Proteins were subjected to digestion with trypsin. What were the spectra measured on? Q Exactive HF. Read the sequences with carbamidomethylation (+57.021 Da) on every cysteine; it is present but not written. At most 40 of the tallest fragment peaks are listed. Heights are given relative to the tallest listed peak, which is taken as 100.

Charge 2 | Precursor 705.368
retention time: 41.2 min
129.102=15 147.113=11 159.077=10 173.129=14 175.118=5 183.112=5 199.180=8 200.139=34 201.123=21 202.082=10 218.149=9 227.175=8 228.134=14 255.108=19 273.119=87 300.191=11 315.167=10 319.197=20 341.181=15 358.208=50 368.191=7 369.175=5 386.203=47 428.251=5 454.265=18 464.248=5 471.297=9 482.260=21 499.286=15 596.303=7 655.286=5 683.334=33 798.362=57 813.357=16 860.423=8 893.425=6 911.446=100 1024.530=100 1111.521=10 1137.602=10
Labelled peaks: y1 = 147.113, y2 = 218.149, y3 = 319.197, y4 = 482.260, y7 = 798.362, y8 = 911.446, y9 = 1024.530, b2 = 159.077, b3 = 273.119, b4 = 386.203, b5 = 499.286, y1-H2O = 129.102, y2-H2O = 200.139, y2-NH3 = 201.123, y4-H2O = 464.248, b3-H2O = 255.108, b4-H2O = 368.191, b4-NH3 = 369.175, a4 = 358.208, internal IL-CO = 199.180, internal SN = 202.082, internal IL = 227.175, internal NI = 228.134, internal SNI = 315.167, internal SNIL = 428.251
Best match: ASNILINSDYTAK
Certainty: almost certain, 99%
Other candidates: n/a
Mods: none; Formula: C61H100N16O22; Share of listed intensity explained: 80%; Cleavages seen: 9 of 12; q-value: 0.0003; Observed mass: 1408.721 Da; Residues whose order the peaks leave open: A1-S2, N7-D9
Probably co-isolated: SLVANLSAANCYK/2 at m/z 705.86, with b3 = 300.191, y5 = 655.286, y7 = 813.357, y10 = 1111.521